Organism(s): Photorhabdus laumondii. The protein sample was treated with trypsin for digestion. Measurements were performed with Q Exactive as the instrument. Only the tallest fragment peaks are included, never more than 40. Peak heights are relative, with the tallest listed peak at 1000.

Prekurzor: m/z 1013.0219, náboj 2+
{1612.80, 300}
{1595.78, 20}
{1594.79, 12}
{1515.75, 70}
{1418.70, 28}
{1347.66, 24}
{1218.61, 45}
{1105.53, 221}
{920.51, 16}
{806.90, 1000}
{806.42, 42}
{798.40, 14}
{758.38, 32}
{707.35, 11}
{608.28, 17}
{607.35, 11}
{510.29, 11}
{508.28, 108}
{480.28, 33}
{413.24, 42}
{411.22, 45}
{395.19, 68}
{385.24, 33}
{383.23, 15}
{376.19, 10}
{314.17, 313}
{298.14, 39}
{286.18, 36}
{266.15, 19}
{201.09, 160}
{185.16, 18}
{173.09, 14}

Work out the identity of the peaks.
y3 +NSR (376.19) | y5 +TM (608.28) | y6 +V (707.35) | y7 +V (806.42) | y10 +PSD (1105.53) | y11 +I (1218.61) | y12 +E (1347.66) | y13 +A (1418.70) | y14 +P (1515.75) | y14^2+ (758.38) | y15 +P (1612.80) | y15^2+ (806.90) | b2 +AE (201.09) | b3 +I (314.17) | b4 +V (413.24) | b5 +P (510.29) | b6 +P (607.35) | b9 +AEI (920.51) | y15-H2O (1594.79) | y15-NH3 (1595.78) | y15-NH3^2+ (798.40) | a2 (173.09) | a3 (286.18) | a4 (385.24) | int PPA (266.15) | int PAE (298.14) | int PPAE (395.19) | int PAEI (411.22) | int PPAEI (508.28)

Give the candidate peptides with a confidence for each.
* AEIVPPAEIPSDVVTMNSR (0.99)

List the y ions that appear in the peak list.
y3, y5, y6, y7, y10, y11, y12, y13, y14 and y15.

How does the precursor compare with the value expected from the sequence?
m/z (calc) = 1013.0197; error = +2.2 ppm.

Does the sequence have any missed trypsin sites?
Count: 0.

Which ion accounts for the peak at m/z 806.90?
Peak m/z 806.90 -> y15^2+: the last 15 residues (PPAEIPSDVVTMNSR), charge 2+.